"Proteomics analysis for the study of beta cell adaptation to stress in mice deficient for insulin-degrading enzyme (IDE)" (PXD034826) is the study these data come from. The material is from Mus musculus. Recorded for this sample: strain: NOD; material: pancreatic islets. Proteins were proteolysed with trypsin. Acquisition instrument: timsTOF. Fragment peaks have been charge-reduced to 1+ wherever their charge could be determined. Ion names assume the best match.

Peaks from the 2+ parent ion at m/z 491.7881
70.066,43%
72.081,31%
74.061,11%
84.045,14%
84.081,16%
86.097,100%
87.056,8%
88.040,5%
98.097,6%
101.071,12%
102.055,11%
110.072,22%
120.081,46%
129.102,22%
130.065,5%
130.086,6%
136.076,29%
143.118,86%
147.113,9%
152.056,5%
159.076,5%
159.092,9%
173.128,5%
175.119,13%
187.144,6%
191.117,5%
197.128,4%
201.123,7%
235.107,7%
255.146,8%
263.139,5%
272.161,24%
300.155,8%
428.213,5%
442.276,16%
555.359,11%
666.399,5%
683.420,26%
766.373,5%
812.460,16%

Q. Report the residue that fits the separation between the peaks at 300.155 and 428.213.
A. Observed difference: 128.058. Matching residue: glutamine (Q). Residue mass: 128.059.

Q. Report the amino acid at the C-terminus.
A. Arginine [R].

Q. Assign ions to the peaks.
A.
* 175.119 = y(1)
* 442.276 = y(4)
* 555.359 = y(5)
* 683.420 = y(6)
* 812.460 = y(7)
* 300.155 = b(2)
* 428.213 = b(3)
* 255.146 = y(2)-NH3
* 666.399 = y(6)-NH3
* 143.118 = a(1)
* 272.161 = a(2)
* 70.066 = P immonium
* 84.045 = E-H2O immonium
* 86.097 = L/I immonium
* 101.071 = Q immonium
* 102.055 = E immonium

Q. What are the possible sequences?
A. [Carbamidomethyl]-LEQLGIPR - 85%

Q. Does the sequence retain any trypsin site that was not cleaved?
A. No.

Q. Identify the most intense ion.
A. m/z 86.097 is assigned as L/I immonium, that is, the immonium ion of leucine or isoleucine.